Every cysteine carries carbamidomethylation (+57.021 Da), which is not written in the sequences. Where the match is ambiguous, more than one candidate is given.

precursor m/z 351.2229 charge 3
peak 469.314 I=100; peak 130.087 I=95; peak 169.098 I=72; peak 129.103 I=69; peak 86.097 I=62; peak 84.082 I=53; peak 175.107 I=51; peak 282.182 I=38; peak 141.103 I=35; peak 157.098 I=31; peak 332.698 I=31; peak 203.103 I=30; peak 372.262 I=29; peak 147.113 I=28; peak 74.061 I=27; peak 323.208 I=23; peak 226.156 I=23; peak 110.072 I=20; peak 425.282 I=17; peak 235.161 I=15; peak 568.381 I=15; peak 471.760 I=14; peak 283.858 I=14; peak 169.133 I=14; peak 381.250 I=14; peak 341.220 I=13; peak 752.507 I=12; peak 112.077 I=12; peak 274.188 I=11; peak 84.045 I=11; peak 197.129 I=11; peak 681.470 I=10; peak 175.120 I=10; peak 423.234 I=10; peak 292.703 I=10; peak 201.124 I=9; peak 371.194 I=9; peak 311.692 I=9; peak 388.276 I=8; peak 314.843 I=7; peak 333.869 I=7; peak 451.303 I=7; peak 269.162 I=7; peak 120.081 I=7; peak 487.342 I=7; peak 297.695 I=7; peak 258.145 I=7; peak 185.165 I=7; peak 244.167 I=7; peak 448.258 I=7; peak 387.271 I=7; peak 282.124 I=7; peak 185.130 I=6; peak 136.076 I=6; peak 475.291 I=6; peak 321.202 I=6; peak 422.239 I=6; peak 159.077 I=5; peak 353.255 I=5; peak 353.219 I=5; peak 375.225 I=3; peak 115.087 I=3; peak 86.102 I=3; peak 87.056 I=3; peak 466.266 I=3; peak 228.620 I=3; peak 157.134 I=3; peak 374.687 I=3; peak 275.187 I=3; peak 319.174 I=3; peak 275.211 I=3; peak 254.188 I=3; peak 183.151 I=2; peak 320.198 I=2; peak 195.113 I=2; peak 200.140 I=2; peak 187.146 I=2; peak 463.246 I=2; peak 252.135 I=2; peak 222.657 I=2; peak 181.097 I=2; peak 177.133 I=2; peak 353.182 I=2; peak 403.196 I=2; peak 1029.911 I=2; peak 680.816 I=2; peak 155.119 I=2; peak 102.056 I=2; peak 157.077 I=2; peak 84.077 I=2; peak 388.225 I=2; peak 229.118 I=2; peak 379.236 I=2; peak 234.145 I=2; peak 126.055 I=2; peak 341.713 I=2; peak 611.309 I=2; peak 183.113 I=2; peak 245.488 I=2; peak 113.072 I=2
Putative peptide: TTPAIVPPKK
Confidence: very strong
Elemental formula: C49H86N12O13
Calculated mass: 1050.6437 Da
Precursor mass error: +3.0 ppm
Explained intensity: 56%
Species: Homo sapiens
Order not fixed by the main ion series: none
Marked peaks: 74.061 [y1++], 84.082 [immonium K-NH3], 86.097 [immonium L/I], 129.103 [y1-H2O], 130.087 [y1-NH3], 147.113 [y1], 175.107 [a2], 203.103 [b2], 235.161 [y4++], 275.211 [y2], 282.182 [internal PAI], 283.858 [y8+++], 323.208 [internal PPK], 353.182 [b4-H2O], 371.194 [b4], 372.262 [y3], 381.250 [internal PAIV], 425.282 [y8++], 451.303 [y4-H2O], 466.266 [b5-H2O], 469.314 [y4], 568.381 [y5], 681.470 [y6], 752.507 [y7]

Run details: Sampled organism(s): Homo sapiens. Conditions of this sample: treatment: SP1 motif DNA; method: label-free; reduction/alkylation: TCEP and MMTS. The peptides come from proteins digested with trypsin. The spectra were recorded with HCD fragmentation.